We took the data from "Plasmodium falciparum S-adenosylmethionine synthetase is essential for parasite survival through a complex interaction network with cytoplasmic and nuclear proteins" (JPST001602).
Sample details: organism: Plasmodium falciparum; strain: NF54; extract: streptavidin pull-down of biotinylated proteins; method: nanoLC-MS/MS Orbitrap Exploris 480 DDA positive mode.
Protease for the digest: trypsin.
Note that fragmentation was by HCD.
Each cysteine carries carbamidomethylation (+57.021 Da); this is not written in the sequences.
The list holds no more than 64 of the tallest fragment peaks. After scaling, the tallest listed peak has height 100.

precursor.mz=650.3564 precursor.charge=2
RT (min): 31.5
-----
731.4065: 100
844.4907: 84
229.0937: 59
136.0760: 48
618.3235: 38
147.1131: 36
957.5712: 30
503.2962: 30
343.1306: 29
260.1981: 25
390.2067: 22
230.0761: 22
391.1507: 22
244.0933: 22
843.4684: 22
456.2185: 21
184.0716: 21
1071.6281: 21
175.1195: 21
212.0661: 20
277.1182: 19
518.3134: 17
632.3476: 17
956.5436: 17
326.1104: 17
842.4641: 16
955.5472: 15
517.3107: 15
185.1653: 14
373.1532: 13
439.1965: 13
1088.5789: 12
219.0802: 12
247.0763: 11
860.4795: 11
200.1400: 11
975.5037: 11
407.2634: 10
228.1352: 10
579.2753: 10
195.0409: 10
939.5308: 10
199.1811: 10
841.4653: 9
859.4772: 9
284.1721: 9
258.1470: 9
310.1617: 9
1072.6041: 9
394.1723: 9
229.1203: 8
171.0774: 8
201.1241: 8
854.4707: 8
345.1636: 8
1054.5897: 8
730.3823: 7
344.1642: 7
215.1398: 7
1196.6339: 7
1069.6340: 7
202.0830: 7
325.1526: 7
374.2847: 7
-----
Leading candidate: NNNLIIDITNR (99%)
Modified residues: none; Monoisotopic mass: 1298.6943 Da; Mass error: +3.1 ppm; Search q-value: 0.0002; Order taken from the database: T9-N10
Fragment matches: {"y1": 175.1195, "int(NL-CO)": 200.1400, "int(ID-CO)": 201.1241, "b2-NH3": 212.0661, "int(IT)": 215.1398, "int(NL)": 228.1352, "b2": 229.0937, "int(ID)": 229.1203, "b3-NH3": 326.1104, "b3": 343.1306, "y3": 390.2067, "b4-NH3": 439.1965, "b4": 456.2185, "y4": 503.2962, "y5": 618.3235, "y6": 731.4065, "y7": 844.4907, "y8": 957.5712, "y9-NH3": 1054.5897, "y9": 1071.6281}